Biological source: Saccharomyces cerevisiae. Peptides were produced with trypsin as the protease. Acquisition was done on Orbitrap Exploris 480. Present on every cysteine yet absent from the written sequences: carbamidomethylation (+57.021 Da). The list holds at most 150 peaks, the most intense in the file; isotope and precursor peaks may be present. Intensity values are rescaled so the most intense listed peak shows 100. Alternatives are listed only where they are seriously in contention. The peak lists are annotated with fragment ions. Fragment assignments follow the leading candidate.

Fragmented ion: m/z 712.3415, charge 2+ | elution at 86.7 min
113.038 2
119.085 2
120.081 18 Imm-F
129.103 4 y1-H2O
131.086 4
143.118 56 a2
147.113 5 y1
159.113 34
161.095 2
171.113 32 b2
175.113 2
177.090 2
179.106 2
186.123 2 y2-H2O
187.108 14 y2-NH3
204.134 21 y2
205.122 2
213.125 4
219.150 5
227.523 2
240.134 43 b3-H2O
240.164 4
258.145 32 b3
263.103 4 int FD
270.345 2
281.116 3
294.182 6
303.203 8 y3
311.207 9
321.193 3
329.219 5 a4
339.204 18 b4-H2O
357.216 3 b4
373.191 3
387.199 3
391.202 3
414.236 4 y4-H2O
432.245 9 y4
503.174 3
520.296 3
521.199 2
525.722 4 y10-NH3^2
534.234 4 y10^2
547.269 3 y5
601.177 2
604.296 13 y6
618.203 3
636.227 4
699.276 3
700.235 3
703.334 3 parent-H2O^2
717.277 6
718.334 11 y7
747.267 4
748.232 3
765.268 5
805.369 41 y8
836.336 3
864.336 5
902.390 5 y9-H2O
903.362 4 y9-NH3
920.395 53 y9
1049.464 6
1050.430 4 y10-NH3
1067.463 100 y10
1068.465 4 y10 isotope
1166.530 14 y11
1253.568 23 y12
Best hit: GISVFDSNGDEVGK
ID confidence: 99%
Could also be: none
Modified residues: none
Calculated monoisotopic mass: 1422.6627 Da
Intensity explained: 78%
Bonds covered: 12 of 13
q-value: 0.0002
Protein's organism: Saccharomyces cerevisiae
Order not fixed by the main ion series: G1-I2